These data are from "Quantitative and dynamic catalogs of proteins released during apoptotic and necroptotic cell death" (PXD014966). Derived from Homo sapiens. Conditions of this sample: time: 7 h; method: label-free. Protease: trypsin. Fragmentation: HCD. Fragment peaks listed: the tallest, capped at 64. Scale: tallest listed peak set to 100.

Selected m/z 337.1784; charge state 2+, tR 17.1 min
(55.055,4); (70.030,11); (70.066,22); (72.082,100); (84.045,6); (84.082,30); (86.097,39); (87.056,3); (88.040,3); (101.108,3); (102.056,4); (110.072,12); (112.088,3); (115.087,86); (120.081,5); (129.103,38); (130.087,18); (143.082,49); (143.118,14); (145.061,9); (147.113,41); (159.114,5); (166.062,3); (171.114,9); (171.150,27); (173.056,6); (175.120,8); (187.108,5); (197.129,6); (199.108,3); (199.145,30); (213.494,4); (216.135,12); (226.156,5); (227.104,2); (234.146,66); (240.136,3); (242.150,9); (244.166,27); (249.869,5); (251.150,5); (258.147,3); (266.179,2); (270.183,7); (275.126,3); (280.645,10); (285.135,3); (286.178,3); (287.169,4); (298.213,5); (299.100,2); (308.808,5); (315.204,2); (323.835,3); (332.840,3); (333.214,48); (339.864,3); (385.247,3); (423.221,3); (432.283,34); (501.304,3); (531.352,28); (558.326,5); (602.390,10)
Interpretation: DGGSPIK
Posterior probability: 55%
Close rivals: GDGSLPK [35%]
Assignments under the best match: y(1) 147.113; y(5) 501.304; y(6) 558.326; b(2) 173.056; y(1)-H2O 129.103; y(1)-NH3 130.087; y(5)-H2O++ 242.150; b(4)-H2O 299.100; a(1) 88.040; a(2) 145.061; immonium P 70.066; immonium K-NH3 84.082; immonium L/I 86.097; immonium K 101.108